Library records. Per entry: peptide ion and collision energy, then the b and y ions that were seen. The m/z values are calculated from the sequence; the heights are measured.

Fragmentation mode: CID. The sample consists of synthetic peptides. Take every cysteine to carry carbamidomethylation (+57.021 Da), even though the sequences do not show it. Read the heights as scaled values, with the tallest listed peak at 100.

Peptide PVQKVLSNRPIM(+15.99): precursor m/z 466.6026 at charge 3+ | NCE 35
166.053 12 y1
197.128 23 b2
227.145 2 b4^2+
276.679 5 b5^2+
279.137 3 y2
323.671 1 y5^2+
325.187 16 b3
333.221 13 b6^2+
376.190 14 y3
423.729 15 y7^2+
433.758 4 b8^2+
453.282 8 b4
511.809 9 b9^2+
532.291 11 y4
537.310 15 y9^2+
552.350 11 b5
560.335 7 b10^2+
601.340 100 y10^2+
616.877 29 b11^2+
646.334 23 y5
650.874 55 y11^2+
665.434 5 b6
733.366 99 y6
752.466 2 b7
846.450 21 y7
866.509 1 b8
945.519 10 y8
1022.611 1 b9
1073.614 1 y9

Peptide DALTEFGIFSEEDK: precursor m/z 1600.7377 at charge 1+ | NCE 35
520.225 2 y4
530.246 3 b5
607.257 21 y5
677.314 3 b6
734.336 9 b7
754.325 53 y6
847.420 13 b8
867.409 12 y7
924.431 47 y8
994.488 9 b9
1071.499 58 y9
1081.520 3 b10
1200.542 18 y10
1210.563 2 b11
1301.590 28 y11
1339.605 3 b12
1414.674 17 y12
1454.632 6 b13
1485.711 100 y13

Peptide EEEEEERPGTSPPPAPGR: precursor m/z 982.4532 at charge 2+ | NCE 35
329.193 10 y3
388.135 3 b3
400.230 2 y4
440.238 1 y9^2+
497.283 6 y5
517.178 3 b4
517.275 3 y11^2+
543.223 1 b9^2+
593.747 1 b10^2+
594.336 10 y6
595.325 74 y12^2+
646.220 1 b5
659.847 77 y13^2+
685.789 1 b12^2+
691.389 71 y7
724.368 45 y14^2+
775.263 1 b6
778.421 16 y8
782.842 1 b14^2+
788.889 54 y15^2+
853.411 82 y16^2+
879.468 4 y9
895.397 1 b17^2+
917.932 54 y17^2+
931.364 30 b7
936.490 5 y10
1033.542 100 y11
1085.438 3 b9
1186.486 5 b10
1189.644 1 y12
1273.518 21 b11
1318.686 1 y13
1370.571 3 b12
1564.676 1 b14
1635.713 16 b15
1789.787 6 b17

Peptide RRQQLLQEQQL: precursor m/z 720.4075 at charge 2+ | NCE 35
260.160 2 y2
313.210 7 b2
388.219 4 y3
398.251 2 b6^2+
441.268 6 b3
462.280 16 b7^2+
517.262 1 y4
526.802 100 b8^2+
569.327 6 b4
590.831 21 b9^2+
645.320 5 y5
654.860 31 b10^2+
682.411 6 b5
758.404 2 y6
795.495 4 b6
871.488 1 y7
923.553 2 b7
999.547 3 y8
1052.596 4 b8
1180.655 1 b9
1283.707 5 y10

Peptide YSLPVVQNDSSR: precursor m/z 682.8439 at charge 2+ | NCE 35
251.103 2 b2
262.151 1 y2
349.183 4 y3
364.187 2 b3
403.194 1 y7^2+
452.728 1 y8^2+
461.239 1 b4
464.210 3 y4
501.254 100 y9^2+
557.796 41 y10^2+
560.308 10 b5
578.253 8 y5
601.312 1 y11^2+
659.376 6 b6
706.311 21 y6
787.435 3 b7
805.380 18 y7
901.478 1 b8
904.448 4 y8
1001.501 79 y9
1016.505 2 b9
1103.537 1 b10
1114.585 3 y10
1190.569 1 b11
1201.617 1 y11

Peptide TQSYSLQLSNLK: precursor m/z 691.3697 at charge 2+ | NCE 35
230.114 24 b2
260.197 5 y2
317.146 7 b3
351.711 1 y6^2+
374.240 15 y3
408.253 1 y7^2+
461.272 33 y4
480.209 3 b4
533.301 1 y9^2+
567.241 4 b5
574.356 24 y5
576.817 2 y10^2+
640.846 3 y11^2+
680.325 3 b6
702.414 22 y6
808.384 6 b7
815.499 18 y7
902.531 39 y8
921.468 11 b8
1008.500 8 b9
1065.594 25 y9
1122.543 4 b10
1152.626 100 y10
1235.627 6 b11

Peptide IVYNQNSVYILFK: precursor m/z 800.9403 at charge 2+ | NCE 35
294.181 8 y2
376.223 3 b3
391.744 1 y6^2+
407.265 16 y3
435.260 1 y7^2+
490.266 3 b4
492.282 1 y8^2+
520.349 10 y4
556.311 2 y9^2+
613.332 5 y10^2+
618.325 6 b5
683.413 20 y5
694.864 100 y11^2+
732.367 4 b6
744.398 11 y12^2+
782.481 12 y6
819.400 1 b7
869.513 12 y7
918.468 4 b8
983.556 25 y8
1081.531 4 b9
1111.615 14 y9
1194.615 9 b10
1225.658 23 y10
1307.699 7 b11
1388.721 21 y11
1454.768 4 b12
1487.789 1 y12

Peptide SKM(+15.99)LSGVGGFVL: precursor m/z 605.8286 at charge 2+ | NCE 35
216.134 4 b2
231.170 10 y2
360.191 1 b7^2+
363.170 1 b3
378.239 2 y3
417.213 2 b9^2+
435.260 2 y4
476.254 23 b4
490.747 17 b10^2+
492.282 24 y5
540.281 100 b11^2+
562.313 1 y11^2+
563.286 18 b5
591.350 4 y6
620.307 3 b6
648.372 18 y7
719.376 67 b7
735.404 18 y8
776.397 8 b8
833.419 7 b9
848.488 3 y9
980.487 43 b10
995.523 7 y10
1079.555 9 b11

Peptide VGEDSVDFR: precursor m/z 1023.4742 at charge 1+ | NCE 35
322.187 90 y2
401.167 2 b4
437.214 3 y3
488.199 1 b5
536.283 1 y4
587.267 1 b6
623.315 100 y5
702.294 3 b7
738.342 29 y6
849.362 3 b8
867.384 6 y7
924.406 1 y8

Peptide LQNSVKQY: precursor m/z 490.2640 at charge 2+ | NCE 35
182.081 16 y1
242.150 40 b2
269.155 1 y4^2+
310.140 10 y2
312.671 1 y5^2+
335.698 1 b6^2+
356.193 8 b3
369.693 1 y6^2+
399.727 15 b7^2+
433.722 10 y7^2+
438.235 26 y3
443.225 5 b4
537.303 11 y4
542.293 17 b5
624.335 17 y5
670.388 15 b6
738.378 100 y6
798.447 38 b7
866.437 2 y7

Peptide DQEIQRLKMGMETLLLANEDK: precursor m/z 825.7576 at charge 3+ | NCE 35
244.093 8 b2
253.116 1 y4^2+
262.140 7 y2
345.177 3 y6^2+
373.135 24 b3
391.182 6 y3
442.235 6 b7^2+
458.261 11 y8^2+
486.219 8 b4
505.225 28 y4
506.283 14 b8^2+
508.785 5 y9^2+
571.803 16 b9^2+
573.306 7 y10^2+
576.262 41 y5
600.314 18 b10^2+
614.278 9 b5
665.834 10 b11^2+
689.346 61 y6
730.355 34 b12^2+
770.379 48 b6
780.879 38 b13^2+
796.905 37 y14^2+
802.430 100 y7
837.421 11 b14^2+
853.447 12 y15^2+
883.463 67 b7
893.963 30 b15^2+
915.515 40 y8
931.497 23 y16^2+
950.505 55 b16^2+
995.527 22 y17^2+
1011.558 33 b8
1016.562 50 y9
1043.045 21 b18^2+
1052.069 37 y18^2+
1107.567 48 b19^2+
1116.590 43 y19^2+
1142.599 16 b9
1145.605 31 y10
1165.080 37 b20^2+
1180.619 8 y20^2+
1199.620 4 b10
1276.645 8 y11
1330.661 4 b11
1333.667 24 y12
1459.703 2 b12
1464.707 11 y13
1560.751 1 b13
1592.802 1 y14
1673.835 1 b14
1786.919 1 b15

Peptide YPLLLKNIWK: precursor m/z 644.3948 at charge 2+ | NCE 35
261.123 10 b2
333.192 12 y2
374.207 15 b3
401.253 1 y6^2+
446.276 3 y3
457.795 4 y7^2+
478.302 1 b8^2+
487.292 16 b4
514.337 32 y8^2+
560.319 23 y4
562.863 100 y9^2+
571.342 12 b9^2+
600.376 27 b5
688.414 32 y5
728.471 13 b6
801.498 61 y6
842.513 3 b7
914.582 43 y7
955.598 26 b8
1027.666 33 y8
1124.719 5 y9
1141.677 33 b9

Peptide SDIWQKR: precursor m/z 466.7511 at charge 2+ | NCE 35
175.119 7 y1
203.066 3 b2
303.214 7 y2
309.180 7 y4^2+
316.150 4 b3
365.722 100 y5^2+
379.695 1 b6^2+
423.235 9 y6^2+
431.272 23 y3
502.230 4 b4
617.352 52 y4
630.288 2 b5
730.436 8 y5
758.383 1 b6
845.463 1 y6

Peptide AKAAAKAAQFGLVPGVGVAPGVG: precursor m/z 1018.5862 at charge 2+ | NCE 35
329.182 6 y4
342.214 1 b4
400.219 4 y5
413.251 1 b5
499.287 1 y6
508.288 1 b11^2+
541.346 1 b6
556.309 1 y7
612.383 1 b7
614.364 1 b13^2+
655.377 1 y8
683.420 2 b8
691.401 1 b15^2+
712.399 1 y9
740.935 1 b16^2+
769.446 1 b17^2+
809.452 75 y10
811.478 5 b9
812.464 1 y18^2+
818.980 4 b18^2+
847.983 1 y19^2+
854.499 16 b19^2+
883.502 1 y20^2+
903.025 1 b20^2+
908.520 9 y11
919.020 1 y21^2+
931.536 2 b21^2+
958.547 6 b10
981.070 25 b22^2+
1015.568 1 b11
1021.604 1 y12
1078.625 2 y13
1128.652 13 b12
1225.694 3 y14
1227.721 100 b13
1324.774 1 b14
1353.753 1 y15
1381.795 1 b15
1424.790 1 y16
1480.863 11 b16
1495.827 1 y17
1537.885 1 b17
1623.922 1 y18
1636.953 8 b18
1694.959 1 y19
1707.990 17 b19
1765.996 1 y20
1837.033 1 y21